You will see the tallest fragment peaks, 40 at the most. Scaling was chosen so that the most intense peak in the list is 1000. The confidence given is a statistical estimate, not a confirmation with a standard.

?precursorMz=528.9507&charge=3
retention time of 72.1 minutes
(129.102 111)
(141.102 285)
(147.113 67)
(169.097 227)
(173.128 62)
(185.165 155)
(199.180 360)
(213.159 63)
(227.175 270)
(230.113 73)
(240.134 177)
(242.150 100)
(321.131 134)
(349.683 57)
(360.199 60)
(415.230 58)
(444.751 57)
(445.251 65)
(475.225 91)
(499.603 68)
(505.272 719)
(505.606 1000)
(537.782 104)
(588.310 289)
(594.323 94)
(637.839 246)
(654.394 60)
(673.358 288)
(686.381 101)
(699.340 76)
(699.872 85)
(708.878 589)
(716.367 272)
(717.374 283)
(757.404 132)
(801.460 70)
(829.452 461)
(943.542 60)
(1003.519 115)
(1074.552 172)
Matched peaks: 505.606 (y14 3+ M+1) | 505.272 (y14 3+) | 708.878 (y13 2+) | 673.358 (y12 2+) | 141.102 (a2) | 637.839 (y11 2+) | 169.097 (b2) | 240.134 (b3) | 1074.552 (y9) | 757.404 (y14 2+) | 1003.519 (y8) | 129.102 (y1-H2O) | 537.782 (y9 2+) | 594.323 (y10 2+) | 699.872 (y13-H2O 2+) | 230.113 (internal AAS) | 801.460 (y6) | 147.113 (y1) | 654.394 (y5) | 444.751 (y7 2+)
Assignment: APAASLADSFKEHLK 0.99
Calculated mass: 1583.8308 Da | Precursor mass error: -0.3 ppm | Matched intensity: 60% | Bond coverage: 11 of 14 | Protein: Aconitate hydratase, mitochondrial (CHLRE_01g042750v5, A0A2K3E7I5) | Protein positions: 354-368 | Organism: Chlamydomonas reinhardtii | Residues the ladder does not order: K11-L14

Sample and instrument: Biological source: Chlamydomonas reinhardtii. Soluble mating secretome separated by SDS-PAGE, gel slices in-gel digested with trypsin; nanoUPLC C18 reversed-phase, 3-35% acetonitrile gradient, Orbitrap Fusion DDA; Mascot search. Sample conditions: material: soluble secretome of mating gametes; extract: SDS-PAGE gel slice, tryptic digest. Peptides were produced with trypsin as the protease. Data were collected on Orbitrap Fusion.